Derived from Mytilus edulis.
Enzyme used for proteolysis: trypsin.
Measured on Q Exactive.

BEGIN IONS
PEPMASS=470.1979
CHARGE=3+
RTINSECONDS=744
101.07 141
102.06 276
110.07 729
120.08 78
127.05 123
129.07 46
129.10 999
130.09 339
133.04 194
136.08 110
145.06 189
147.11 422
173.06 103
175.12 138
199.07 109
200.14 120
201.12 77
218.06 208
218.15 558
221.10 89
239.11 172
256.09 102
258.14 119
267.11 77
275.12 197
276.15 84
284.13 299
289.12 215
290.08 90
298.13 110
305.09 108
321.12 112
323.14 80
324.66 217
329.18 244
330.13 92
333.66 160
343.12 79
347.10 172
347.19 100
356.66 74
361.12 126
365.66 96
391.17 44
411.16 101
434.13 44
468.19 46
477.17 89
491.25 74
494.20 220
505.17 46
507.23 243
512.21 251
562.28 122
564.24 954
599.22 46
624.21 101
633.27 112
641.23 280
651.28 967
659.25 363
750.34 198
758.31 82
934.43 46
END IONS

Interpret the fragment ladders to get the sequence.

Neutral precursor mass: 1407.572 Da, from m/z 470.1979 at charge 3+.

From a start of water plus a proton (19.018), the y ions read from the C-terminal end:
y1 147.11: +128.09 = K
y2 218.15: +71.04 = A
y3 347.19: +129.04 = E
y4 507.23: +160.04 = C(+57.02)
y5 564.24: +57.01 = G
y6 651.28: +87.04 = S
y7 750.34: +99.06 = V
From: last y ion; to: whole peptide (MH+); difference: 658.24 = a stretch of undetermined residues

b fragments, read from the N-terminus, starting with one proton (1.007):
b2 173.06: +172.05 = tentatively D + G, order unknown
b4 411.16: +238.10 = tentatively H + T, order unknown
b5 512.21: +101.05 = T
b6 659.25: +147.04 = M(+15.99)
b7 758.31: +99.06 = V

So far the sequence reads <gap 172.05><gap 238.10>TM(ox)VSGC(cam)EAK, with masses in place of the unread parts.

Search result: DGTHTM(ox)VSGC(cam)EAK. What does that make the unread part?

172.05: DG, 172.048 by calculation
238.10: TH, 238.107 by calculation
Its calculated mass is 1407.576 Da, and the precursor gives 1407.572.

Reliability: high, 99%
Peak identities:
m/z 102.06: imm. E
m/z 110.07: imm. H
m/z 129.10: y1-18
m/z 130.09: y1-17
m/z 133.04: imm. C(cam)
m/z 145.06: a2
m/z 147.11: y1
m/z 173.06: b2
m/z 200.14: y2-18
m/z 201.12: y2-17
m/z 218.06: internal GC(cam)
m/z 218.15: y2
m/z 221.10: internal TH-18
m/z 239.11: internal TH
m/z 256.09: b3-18
m/z 290.08: internal C(cam)E
m/z 305.09: internal SGC(cam)
m/z 321.12: b6-18(2+)
m/z 329.18: y3-18
m/z 330.13: b6(2+)
m/z 347.10: internal GC(cam)E
m/z 347.19: y3
m/z 361.12: internal C(cam)EA
m/z 411.16: b4
m/z 434.13: internal SGC(cam)E
m/z 494.20: b5-18
m/z 507.23: y4
m/z 512.21: b5
m/z 564.24: y5
m/z 633.27: y6-18
m/z 641.23: b6-18
m/z 651.28: y6
m/z 659.25: b6
m/z 750.34: y7
m/z 758.31: b7
m/z 934.43: y9-64